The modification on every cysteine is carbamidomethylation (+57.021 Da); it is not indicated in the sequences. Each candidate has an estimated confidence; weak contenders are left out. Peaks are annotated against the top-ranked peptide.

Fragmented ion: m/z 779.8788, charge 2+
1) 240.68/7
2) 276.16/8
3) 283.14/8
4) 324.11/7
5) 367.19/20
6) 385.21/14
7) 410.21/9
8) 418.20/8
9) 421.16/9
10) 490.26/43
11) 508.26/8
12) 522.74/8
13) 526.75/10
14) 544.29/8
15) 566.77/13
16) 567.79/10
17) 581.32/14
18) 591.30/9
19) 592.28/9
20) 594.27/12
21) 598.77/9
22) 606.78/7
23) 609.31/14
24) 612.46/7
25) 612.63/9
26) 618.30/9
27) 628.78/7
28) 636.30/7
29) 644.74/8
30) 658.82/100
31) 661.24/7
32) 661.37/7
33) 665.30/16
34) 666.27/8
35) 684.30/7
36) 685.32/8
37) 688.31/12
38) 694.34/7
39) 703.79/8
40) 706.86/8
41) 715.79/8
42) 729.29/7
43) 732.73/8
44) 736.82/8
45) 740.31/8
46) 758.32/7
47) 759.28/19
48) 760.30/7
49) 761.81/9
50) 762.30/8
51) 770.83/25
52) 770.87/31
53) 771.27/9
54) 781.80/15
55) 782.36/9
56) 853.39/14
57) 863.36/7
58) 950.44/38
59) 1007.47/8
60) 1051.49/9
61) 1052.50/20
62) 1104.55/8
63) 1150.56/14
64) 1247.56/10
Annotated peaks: none made
Match: none found
Observed mass: 1557.743 Da

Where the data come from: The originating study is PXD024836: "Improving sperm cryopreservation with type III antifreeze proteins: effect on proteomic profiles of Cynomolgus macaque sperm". The sample: organism: Macaca fascicularis; material: sperm. The proteins were cleaved with trypsin. Source instrument: timsTOF Pro.